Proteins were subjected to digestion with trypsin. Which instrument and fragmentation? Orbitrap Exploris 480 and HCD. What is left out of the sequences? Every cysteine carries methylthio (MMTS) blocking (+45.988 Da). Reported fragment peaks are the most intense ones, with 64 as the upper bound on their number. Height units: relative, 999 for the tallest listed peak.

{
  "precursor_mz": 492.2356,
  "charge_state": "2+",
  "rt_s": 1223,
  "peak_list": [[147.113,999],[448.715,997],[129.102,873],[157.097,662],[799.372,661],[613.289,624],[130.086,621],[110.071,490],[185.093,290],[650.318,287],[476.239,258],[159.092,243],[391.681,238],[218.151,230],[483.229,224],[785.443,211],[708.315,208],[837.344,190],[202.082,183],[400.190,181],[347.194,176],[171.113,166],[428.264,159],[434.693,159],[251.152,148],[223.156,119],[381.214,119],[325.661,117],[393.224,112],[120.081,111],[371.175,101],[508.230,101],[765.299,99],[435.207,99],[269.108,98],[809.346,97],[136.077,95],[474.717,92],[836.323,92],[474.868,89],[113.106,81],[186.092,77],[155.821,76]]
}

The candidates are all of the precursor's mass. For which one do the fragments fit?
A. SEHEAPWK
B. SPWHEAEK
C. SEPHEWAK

B, sequence SPWHEAEK. Number of matched b and y ions: 3 for A, 12 for B and 4 for C.

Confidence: secure
Peak labels: [(147.113, "y1"), (347.194, "y3"), (476.239, "y4"), (613.289, "y5"), (799.372, "y6"), (400.190, "y6++"), (448.715, "y7++"), (185.093, "b2"), (371.175, "b3"), (508.230, "b4"), (708.315, "b6"), (837.344, "b7"), (129.102, "y1-H2O"), (130.086, "y1-NH3"), (391.681, "y6-NH3++"), (157.097, "a2"), (483.229, "p-H2O++"), (110.071, "imm. H"), (159.092, "imm. W")]